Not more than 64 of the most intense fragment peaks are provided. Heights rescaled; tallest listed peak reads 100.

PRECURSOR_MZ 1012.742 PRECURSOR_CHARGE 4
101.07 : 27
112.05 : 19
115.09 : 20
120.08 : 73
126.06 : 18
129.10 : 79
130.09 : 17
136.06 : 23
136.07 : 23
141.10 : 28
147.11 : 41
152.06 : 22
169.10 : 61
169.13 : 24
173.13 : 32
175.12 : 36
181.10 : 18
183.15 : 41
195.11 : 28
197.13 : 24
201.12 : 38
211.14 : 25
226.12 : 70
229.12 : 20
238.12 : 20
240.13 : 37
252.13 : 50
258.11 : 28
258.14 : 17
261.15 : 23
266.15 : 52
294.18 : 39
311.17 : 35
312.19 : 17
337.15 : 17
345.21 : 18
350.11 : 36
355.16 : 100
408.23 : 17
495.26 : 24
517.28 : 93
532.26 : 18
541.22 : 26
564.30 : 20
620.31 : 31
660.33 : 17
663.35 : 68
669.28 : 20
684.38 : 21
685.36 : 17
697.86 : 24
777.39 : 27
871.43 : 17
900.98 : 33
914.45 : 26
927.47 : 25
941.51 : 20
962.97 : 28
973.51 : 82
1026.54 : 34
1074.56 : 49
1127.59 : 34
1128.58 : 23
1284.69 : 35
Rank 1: KSNQNLNAGVTPAADADQPQEPPAPAT(ph)PITPVNPASFNK (0.90)
Chemical formula: C172H272N49O62P
Explained intensity: 56%
Bonds covered: 13 of 38
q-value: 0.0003
Protein: SOM1 protein (NCU05791, V5IKI4)
Protein positions: 702-740
Peak annotations: immonium Q 101.07 | immonium F 120.08 | y1-18 129.10 | y1-17 130.09 | y1 147.11 | int PAA 240.13 | int AAD 258.11 | int GVT 258.14 | y2 261.15 | int PPA 266.15 | int PIT-18 294.18 | int PVN 311.17 | int PIT 312.19 | int PQE-18 337.15 | int PAT(ph) 350.11 | int PQE 355.16 | y3 408.23 | y4 495.26 | int PAADAD 541.22 | b11(2+) 564.30 | int PQEPPA 620.31 | y6 663.35 | y13-98(2+) 684.38 | b6 685.36 | y7 777.39 | y18-98(2+) 900.98 | b9 927.47 | y9 973.51 | b10 1026.54 | y10 1074.56 | b11 1127.59 | y12 1284.69

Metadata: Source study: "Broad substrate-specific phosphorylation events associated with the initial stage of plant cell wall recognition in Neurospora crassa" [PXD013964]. Derived from Neurospora crassa. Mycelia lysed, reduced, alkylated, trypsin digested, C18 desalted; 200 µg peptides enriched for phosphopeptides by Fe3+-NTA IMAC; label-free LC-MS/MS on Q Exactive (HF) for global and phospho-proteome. Experimental condition: strain: FGSC 2489; genotype: wild type; medium: Vogel's salts, pre-grown on 2% sucrose; treatment: D-galacturonic acid + L-rhamnose; dose: 1 mM each; time: 2 minute; extract: IMAC phosphopeptide enrichment. Digested with trypsin.